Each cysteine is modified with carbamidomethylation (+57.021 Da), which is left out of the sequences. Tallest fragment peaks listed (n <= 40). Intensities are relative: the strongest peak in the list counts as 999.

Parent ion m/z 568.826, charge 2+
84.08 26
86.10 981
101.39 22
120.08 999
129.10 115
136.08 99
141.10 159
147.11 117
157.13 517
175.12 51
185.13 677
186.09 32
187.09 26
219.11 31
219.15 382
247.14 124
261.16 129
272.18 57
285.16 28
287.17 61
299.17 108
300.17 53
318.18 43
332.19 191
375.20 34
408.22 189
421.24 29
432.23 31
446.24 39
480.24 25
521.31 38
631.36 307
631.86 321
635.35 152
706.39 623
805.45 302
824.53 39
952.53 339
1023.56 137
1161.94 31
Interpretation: LAFVANLFNK
Estimated probability: 99%
Matched intensity: 83%; Backbone bonds with an ion: 9 of 9; Stretches of unproven order: none
Fragment assignments: 84.08 imm. K-NH3, 86.10 imm. L/I, 120.08 imm. F, 129.10 y1-H2O, 147.11 y1, 157.13 a2, 185.13 b2, 186.09 AN internal, 219.11 AF internal, 219.15 FV-CO internal, 247.14 FV internal, 261.16 y2, 285.16 VAN internal, 299.17 ANL internal, 318.18 y5++, 332.19 b3, 375.20 NLF internal, 408.22 y3, 432.23 FVAN internal, 521.31 y4, 635.35 y5, 706.39 y6, 805.45 y7, 952.53 y8, 1023.56 y9

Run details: The sample was sourced from Homo sapiens. Recorded for this sample: run type: fraction series; strain: MHCC97H; material: cells; health: hepatocellular carcinoma; method: Q Exactive, data-dependent LC-MS/MS; fraction: fraction 23. Fragmentation = HCD.